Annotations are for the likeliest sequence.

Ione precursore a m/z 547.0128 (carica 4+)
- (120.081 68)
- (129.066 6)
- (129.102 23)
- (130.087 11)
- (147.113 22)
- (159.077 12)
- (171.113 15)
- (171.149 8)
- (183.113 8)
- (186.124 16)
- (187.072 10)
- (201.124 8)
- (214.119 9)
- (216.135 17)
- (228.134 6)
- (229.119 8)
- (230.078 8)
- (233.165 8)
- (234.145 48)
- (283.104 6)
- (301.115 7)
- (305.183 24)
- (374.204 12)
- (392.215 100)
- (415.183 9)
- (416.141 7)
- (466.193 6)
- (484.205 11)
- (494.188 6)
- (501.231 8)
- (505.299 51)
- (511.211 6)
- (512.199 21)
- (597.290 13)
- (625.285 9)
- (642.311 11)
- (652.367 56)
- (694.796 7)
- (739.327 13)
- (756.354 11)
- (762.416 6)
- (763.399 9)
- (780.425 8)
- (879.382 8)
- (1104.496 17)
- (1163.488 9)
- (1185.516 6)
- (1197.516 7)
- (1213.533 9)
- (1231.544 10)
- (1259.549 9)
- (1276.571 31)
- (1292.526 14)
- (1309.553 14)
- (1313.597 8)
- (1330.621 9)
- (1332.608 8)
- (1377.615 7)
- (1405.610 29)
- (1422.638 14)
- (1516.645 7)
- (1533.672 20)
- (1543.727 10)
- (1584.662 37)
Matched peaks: 147.113 = y_1 +K, 234.145 = y_2 +S, 305.183 = y_3 +A, 392.215 = y_4 +S, 505.299 = y_5 +I, 652.367 = y_6 +F, 780.425 = y_7 +Q, 1330.621 = y_12, 1543.727 = y_14 +NV, 171.113 = b_2 +LG, 415.183 = b_4 +ED, 642.311 = b_6 +NI, 756.354 = b_7 +N, 1276.571 = b_12, 1533.672 = b_14 +EQ, 129.102 = y_1-H2O, 130.087 = y_1-NH3, 216.135 = y_2-H2O, 374.204 = y_4-H2O, 762.416 = y_7-H2O, 763.399 = y_7-NH3, 1313.597 = y_12-NH3, 511.211 = b_5-H2O, 512.199 = b_5-NH3, 625.285 = b_6-NH3, 739.327 = b_7-NH3, 1259.549 = b_12-NH3, 1516.645 = b_14-NH3, 159.077 = internal-SA, 183.113 = internal-IS-H2O, 186.124 = internal-NV-CO, 187.072 = internal-GE, 201.124 = internal-IS, 214.119 = internal-NV, 228.134 = internal-NI, 230.078 = internal-DN, 283.104 = internal-GNE-H2O, 301.115 = internal-GNE, 416.141 = internal-GEDN, 120.081 = Imm-F
Proposed peptide: LGEDNINVVEGNEQFISASK with a sodium ion in place of a proton (+21.982 Da) (unlocalised)
Reliability: 90%
Observed mass: 2184.022 Da

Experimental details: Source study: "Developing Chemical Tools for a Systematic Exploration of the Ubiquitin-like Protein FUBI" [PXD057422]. Material from Homo sapiens was analysed. Recorded for this sample: strain: HEK293T; material: cell lysate pulldown; extract: neutravidin affinity pulldown. Digestion of the proteins employed trypsin. Instrument of acquisition: Orbitrap Exploris 480. Charge deconvolution was applied to those fragments whose charge was readable.